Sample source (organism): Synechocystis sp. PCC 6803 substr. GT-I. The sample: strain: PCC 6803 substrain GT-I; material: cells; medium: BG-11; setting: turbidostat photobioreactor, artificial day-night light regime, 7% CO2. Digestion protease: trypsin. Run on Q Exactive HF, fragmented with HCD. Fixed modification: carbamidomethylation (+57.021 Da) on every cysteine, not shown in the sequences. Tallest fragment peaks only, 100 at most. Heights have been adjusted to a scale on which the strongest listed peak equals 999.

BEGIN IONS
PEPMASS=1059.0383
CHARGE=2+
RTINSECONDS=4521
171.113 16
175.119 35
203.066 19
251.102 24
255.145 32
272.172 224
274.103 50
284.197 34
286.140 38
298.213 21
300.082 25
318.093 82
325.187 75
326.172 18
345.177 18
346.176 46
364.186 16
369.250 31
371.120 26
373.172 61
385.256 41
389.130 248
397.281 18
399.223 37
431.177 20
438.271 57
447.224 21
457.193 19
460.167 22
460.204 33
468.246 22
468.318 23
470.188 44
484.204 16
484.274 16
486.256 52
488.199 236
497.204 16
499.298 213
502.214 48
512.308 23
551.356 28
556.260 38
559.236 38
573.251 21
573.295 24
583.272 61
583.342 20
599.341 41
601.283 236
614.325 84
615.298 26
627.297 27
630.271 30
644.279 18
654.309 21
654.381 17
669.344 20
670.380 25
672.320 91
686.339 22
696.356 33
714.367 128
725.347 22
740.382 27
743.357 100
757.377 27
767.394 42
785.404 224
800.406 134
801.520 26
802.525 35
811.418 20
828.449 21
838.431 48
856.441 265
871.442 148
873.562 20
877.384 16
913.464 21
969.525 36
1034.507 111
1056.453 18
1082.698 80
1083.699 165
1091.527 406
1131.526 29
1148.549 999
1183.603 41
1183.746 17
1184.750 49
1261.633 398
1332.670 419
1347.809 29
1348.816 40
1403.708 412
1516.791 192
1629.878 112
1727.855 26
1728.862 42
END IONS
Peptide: DSDAVLLAAIGGYAWDNLPR
Chance of being right: 0.99
Modifications: none | Precursor error: +1.5 ppm | Cleavages seen: 18 of 19 | Organism: Synechocystis sp. | Neutral mass: 2116.062 Da | Stretches of unproven order: D1-S2
Peak labels: 171.11 [AV internal]; 175.12 [y1]; 203.07 [b2]; 255.15 [y2-NH3]; 272.17 [y2]; 274.10 [SDA internal]; 284.20 [AVL internal]; 286.14 [DAV internal]; 298.21 [LLA internal]; 300.08 [b3-H2O]; 318.09 [b3]; 325.19 [NLP internal]; 369.25 [LLAA internal]; 371.12 [b4-H2O]; 373.17 [SDAV internal]; 385.26 [y3]; 389.13 [b4]; 397.28 [AVLL internal]; 399.22 [DAVL internal]; 460.20 [a5]; 470.19 [b5-H2O]; 488.20 [b5]; 499.30 [y4]; 583.27 [b6-H2O]; 601.28 [b6]; 614.33 [y5]; 696.36 [b7-H2O]; 714.37 [b7]; 767.39 [b8-H2O]; 785.40 [b8]; 800.41 [y6]; 828.45 [a9]; 838.43 [b9-H2O]; 856.44 [b9]; 871.44 [y7]; 969.53 [b10]; 1034.51 [y8]; 1091.53 [y9]; 1131.53 [y10-NH3]; 1148.55 [y10]; 1261.63 [y11]; 1332.67 [y12]; 1403.71 [y13]; 1516.79 [y14]; 1629.88 [y15]